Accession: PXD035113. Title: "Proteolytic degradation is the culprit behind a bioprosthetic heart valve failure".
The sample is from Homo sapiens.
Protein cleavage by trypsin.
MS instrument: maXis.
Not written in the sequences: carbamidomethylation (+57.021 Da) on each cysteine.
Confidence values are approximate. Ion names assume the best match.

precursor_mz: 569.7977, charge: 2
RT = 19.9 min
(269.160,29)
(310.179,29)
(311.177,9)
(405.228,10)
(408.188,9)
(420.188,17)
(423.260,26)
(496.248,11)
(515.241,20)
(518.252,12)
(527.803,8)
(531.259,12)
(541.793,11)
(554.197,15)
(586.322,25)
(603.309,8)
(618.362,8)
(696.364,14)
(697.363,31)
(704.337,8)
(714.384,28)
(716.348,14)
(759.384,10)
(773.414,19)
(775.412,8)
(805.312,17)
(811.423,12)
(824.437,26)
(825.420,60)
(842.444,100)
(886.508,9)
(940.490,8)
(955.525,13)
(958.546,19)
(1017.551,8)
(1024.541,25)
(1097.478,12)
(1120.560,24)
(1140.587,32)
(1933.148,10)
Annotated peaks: 310.179 y2 +YK; 423.260 y3 +I; 586.322 y4 +Y; 714.384 y5 +Q; 842.444 y6 +Q; 955.525 y7 +I; 1024.541 y8 +S[Dehydrated]; 716.348 b7; 697.363 y5-NH3; 825.420 y6-NH3; 408.188 b5-NH3; 811.423 b8-H2O; 420.188 internal-QQY
Proposed peptides:
1. GGS[Dehydrated]IQQYIYK 90%
Mass error: -0.9 ppm
Intensity explained: 51%
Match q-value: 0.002
Stretches of unproven order: Y9-K10